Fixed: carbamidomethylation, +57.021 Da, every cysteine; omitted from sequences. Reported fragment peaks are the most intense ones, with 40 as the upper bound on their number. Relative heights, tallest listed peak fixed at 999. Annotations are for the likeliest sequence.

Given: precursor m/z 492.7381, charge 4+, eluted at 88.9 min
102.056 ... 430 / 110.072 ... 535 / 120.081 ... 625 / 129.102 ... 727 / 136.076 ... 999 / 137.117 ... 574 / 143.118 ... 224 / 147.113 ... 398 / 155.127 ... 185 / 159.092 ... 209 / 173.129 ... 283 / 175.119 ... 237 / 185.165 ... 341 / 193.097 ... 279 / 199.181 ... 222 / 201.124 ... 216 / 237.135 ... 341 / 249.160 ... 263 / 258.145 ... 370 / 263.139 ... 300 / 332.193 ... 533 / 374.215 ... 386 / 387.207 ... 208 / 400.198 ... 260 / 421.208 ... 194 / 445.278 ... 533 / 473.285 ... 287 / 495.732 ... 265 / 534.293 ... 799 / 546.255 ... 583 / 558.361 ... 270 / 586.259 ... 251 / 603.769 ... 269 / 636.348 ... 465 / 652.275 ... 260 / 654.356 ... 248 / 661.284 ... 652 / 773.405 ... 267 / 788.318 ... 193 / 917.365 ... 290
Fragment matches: 175.119 = y1; 374.215 = y4; 473.285 = y5; 636.348 = y6; 773.405 = y7; 387.207 = y7²⁺; 495.732 = y9²⁺; 546.255 = y10²⁺; 603.769 = y11²⁺; 661.284 = y12²⁺; 258.145 = b2; 421.208 = b3; 534.293 = b4; 652.275 = y12-H2O²⁺; 263.139 = internal-YV; 400.198 = internal-HYV; 102.056 = imm E; 110.072 = imm H; 136.076 = imm Y
Rank 1: KEYILN(+0.98)DTGCHYVGAAR (very strong)
Mods: deamidation on N6 | Calculated monoisotopic mass: 1966.9207 Da | Precursor error: +1.3 ppm | Bonds covered: 12 of 16 | Protein: Protein-glutamine gamma-glutamyltransferase 4 (TGM4, P49221) | Taxon: Homo sapiens | Precursor neutral mass: 1966.923 Da | Stretches of unproven order: K1-E2, G9-C10, G14-A16

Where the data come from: The biological material was derived from Homo sapiens. The sample: material: prostate tissue, FFPE radical prostatectomy; extract: whole cell protein extract, FASP digest; method: super-SILAC spike-in, SAX fractionation, Q Exactive. Proteins were cut into peptides with trypsin. The experiment used HCD for fragmentation.